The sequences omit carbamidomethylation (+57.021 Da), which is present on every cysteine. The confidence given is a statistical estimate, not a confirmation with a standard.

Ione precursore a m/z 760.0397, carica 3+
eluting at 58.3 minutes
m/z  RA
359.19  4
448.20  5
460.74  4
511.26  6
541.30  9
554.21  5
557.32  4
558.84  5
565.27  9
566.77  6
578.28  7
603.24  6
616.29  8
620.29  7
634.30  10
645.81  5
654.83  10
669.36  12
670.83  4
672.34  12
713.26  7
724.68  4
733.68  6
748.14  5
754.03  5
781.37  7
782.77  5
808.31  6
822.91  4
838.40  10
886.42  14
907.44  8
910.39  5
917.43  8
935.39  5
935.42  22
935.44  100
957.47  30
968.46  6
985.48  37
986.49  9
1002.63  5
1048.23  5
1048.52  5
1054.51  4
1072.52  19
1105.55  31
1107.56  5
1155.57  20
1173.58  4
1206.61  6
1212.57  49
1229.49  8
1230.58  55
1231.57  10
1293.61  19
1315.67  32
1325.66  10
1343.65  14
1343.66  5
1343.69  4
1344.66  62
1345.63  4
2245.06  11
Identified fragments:
- 448.20: y4
- 634.30: y6 +SV
- 781.37: y7 +F
- 838.40: y8 +G
- 935.44: y9 +P
- 1048.52: y10 +L
- 1105.55: y11 +G
- 1206.61: y12 +T
- 1293.61: y13 +S
- 968.46: y19++
- 541.30: b5
- 669.36: b6 +Q
- 886.42: b8 +CG
- 985.48: b9 +V
- 1072.52: b10 +S
- 1173.58: b11 +T
- 1230.58: b12 +G
- 1343.66: b13 +L
- 672.34: b13++
- 822.91: b16++ +PGF
- 616.29: y6-H2O
- 917.43: y9-H2O
- 1054.51: b10-H2O
- 1155.57: b11-H2O
- 578.28: b11-H2O++
- 1212.57: b12-H2O
- 1325.66: b13-H2O
- 907.44: b18-NH3++
- 1315.67: a13
- 754.03: precursor-H2O+++
ID: ERGVVQCGVSTGLPGFSVADDK
Certainty: 0.99
Formula: C96H156N28O34S; Stretches of unproven order: E1-G3, C7-G8, S17-V18, A19-K22

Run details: Proteolysis was carried out with trypsin. The instrument was timsTOF Pro.